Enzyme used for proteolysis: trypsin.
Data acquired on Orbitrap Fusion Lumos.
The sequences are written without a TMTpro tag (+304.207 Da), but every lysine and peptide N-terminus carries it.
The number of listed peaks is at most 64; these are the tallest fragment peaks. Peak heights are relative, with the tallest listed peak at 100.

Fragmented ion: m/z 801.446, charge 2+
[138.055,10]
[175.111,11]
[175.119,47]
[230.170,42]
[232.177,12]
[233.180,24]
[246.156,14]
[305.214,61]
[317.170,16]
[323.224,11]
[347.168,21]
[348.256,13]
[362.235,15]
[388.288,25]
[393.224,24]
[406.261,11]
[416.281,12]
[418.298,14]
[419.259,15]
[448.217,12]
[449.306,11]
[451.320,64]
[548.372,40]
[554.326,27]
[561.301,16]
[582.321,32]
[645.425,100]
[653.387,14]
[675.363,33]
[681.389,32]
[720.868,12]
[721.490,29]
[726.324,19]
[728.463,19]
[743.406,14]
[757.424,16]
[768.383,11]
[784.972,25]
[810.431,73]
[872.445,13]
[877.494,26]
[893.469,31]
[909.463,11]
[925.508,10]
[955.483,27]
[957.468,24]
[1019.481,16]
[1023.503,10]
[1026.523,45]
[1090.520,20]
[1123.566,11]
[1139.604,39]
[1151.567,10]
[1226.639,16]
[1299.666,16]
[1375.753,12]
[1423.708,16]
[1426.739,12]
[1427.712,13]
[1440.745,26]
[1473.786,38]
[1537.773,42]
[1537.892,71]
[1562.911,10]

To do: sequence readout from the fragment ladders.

Precursor neutral mass is 1600.877 Da (m/z 801.446, charge state 2+).

The y ladder begins at 19.018 (water plus a proton) and is read from the C-terminus:
y1 451.320: +432.302 = K(+304.21)
y2 548.372: +97.052 = P
y3 645.425: +97.053 = P
End of the y ladder to MH+: 956.46 = a gap that this step does not resolve

b series (read from the N-terminus; start 1.007, a proton):
b1 362.235: +361.228 = G with the terminal +304.21
b2 419.259: +57.024 = G
b3 582.321: +163.062 = Y
b4 681.389: +99.068 = V
b5 810.431: +129.042 = E
b6 957.468: +147.037 = M(+15.99)
b8 1151.567: +194.099 = a mass that would fit G + H, or P + P
Delta mass, final b ion to full peptide (MH+ minus water): 432.31 = K(+304.21)

The matching peptide is GGYVEM(ox)PPK; 1600.878 Da is its calculated mass.

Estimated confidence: 0.99
Peak annotations: whole tag (305.214); b1 (362.235); b2 (419.259); y1 (451.320); y2 (548.372); a3 (554.326); b3 (582.321); y3 (645.425); b4 (681.389); y4-CH4SO (728.463); b5 (810.431); b6-CH4SO (893.469); b6 (957.468); b8 (1151.567)